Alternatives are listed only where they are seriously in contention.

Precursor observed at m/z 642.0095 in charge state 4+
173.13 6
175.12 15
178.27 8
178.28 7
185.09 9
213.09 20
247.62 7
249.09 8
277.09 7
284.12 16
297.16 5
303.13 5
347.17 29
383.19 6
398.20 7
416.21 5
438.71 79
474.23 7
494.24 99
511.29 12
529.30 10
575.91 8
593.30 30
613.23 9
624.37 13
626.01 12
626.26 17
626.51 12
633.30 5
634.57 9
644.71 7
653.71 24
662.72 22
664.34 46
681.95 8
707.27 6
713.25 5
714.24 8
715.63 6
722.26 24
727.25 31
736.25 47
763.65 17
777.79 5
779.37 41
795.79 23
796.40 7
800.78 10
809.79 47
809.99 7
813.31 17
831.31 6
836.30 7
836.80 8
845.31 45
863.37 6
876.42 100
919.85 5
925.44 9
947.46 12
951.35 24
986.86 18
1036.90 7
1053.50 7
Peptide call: M(+15.99)EGSTGFDGDATTFFAPDAVFGDR and a calcium ion in place of two protons (+37.947 Da), position not fixed by the fragments, probability 40%; or another sequence or form, probability 60%
Observed mass: 2564.009 Da
Peak identities: 175.12 y1 | 347.17 y3 | 494.24 y4 | 247.62 y4^2 | 593.30 y5 | 297.16 y5^2 | 664.34 y6 | 779.37 y7 | 876.42 y8 | 438.71 y8^2 | 947.46 y9 | 474.23 y9^2 | 277.09 b2 | 213.09 b2-CH4SO | 249.09 a2 | 626.01 parent-CH4SO^4 | 284.12 int APD | 303.13 int GSTG | 383.19 int PDAV | 626.26 parent-CH4SO^4 M+1 | 626.51 parent-CH4SO^4 M+2

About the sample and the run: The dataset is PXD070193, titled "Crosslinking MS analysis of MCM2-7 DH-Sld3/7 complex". Sample organism: Saccharomyces cerevisiae. Sample details: run type: fraction series; material: purified MCM2-7 double hexamer-Sld3/Sld7 protein complex; treatment: BS3 crosslinking; dose: 5 mM BS3; extract: tryptic peptides, size exclusion enriched crosslinked peptides; fraction: SEC fraction 7. Protein digestion was performed with trypsin. Spectrometer: Orbitrap Fusion Lumos.